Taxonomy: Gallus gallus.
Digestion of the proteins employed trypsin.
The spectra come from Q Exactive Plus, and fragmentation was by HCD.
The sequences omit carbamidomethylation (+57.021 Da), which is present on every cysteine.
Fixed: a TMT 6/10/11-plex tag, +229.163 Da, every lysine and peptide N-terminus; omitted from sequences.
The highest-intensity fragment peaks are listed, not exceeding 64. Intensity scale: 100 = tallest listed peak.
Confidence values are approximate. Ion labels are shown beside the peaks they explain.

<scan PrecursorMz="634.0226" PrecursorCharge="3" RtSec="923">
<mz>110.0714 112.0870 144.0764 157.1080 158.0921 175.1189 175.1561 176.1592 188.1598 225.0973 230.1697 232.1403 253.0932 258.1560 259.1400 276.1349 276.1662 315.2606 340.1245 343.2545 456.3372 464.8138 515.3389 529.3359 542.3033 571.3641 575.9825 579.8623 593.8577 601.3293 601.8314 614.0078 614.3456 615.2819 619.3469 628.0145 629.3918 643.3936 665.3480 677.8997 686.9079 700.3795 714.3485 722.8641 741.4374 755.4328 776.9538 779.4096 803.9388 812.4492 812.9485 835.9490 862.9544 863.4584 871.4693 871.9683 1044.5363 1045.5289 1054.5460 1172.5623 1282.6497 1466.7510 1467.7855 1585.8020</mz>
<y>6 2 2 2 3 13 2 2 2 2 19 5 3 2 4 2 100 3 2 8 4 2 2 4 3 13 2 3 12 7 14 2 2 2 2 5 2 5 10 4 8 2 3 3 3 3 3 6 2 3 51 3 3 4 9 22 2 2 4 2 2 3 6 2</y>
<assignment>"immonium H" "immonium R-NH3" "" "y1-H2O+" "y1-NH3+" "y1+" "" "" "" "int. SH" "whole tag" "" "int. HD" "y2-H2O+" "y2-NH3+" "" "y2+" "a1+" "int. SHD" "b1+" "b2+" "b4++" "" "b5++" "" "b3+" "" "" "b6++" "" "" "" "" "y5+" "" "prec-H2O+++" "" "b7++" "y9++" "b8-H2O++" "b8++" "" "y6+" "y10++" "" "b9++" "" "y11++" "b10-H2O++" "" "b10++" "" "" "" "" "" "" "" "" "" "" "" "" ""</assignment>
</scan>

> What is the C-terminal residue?
It is arginine (R).

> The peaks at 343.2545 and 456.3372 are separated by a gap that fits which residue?
gap=113.0827; residue=leucine or isoleucine (L/I); residue mass=113.0841

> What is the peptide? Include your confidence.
{"LIDKEEVSHDTR": 0.99}

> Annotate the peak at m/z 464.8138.
m/z 464.8138 = b4++; the first 4 residues (LIDK), charge 2+.

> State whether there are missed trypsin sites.
1 missed: after K4.

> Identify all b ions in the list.
b1, b2, b3, b4, b5, b6, b7, b8, b9 and b10.